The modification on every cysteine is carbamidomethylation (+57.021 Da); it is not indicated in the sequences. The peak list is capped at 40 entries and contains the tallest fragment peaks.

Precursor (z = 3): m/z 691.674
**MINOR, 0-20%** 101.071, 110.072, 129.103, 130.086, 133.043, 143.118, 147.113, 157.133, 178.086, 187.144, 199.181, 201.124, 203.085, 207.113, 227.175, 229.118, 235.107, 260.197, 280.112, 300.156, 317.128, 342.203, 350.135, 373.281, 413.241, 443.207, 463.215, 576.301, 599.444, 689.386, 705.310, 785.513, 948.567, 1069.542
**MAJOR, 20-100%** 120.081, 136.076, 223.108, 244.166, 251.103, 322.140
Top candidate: MANIM(ox)QLETLFTEQYPK
ID confidence: 90%
Modifications: oxidation on M5; Elemental formula: C92H145N21O29S2; Calculated mass: 2071.9959 Da; Explained intensity: 34%; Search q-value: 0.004; Protein: Isochorismatase family protein (FUT82_04275, A0A0B7GSU1); Observed mass: 2072.000 Da
Assignments:
101.071  immonium Q
120.081  immonium F
129.103  y1-H2O
130.086  y1-NH3
136.076  immonium Y
147.113  y1
203.085  b2
244.166  y2
317.128  b3
705.310  b6

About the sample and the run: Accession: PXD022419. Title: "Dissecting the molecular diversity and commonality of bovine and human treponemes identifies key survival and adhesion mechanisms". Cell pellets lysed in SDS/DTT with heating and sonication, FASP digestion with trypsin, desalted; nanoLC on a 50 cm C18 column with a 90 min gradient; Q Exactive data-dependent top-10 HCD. Sample conditions: material: cell pellet. Enzyme used for proteolysis: trypsin. Instrument: Q Exactive.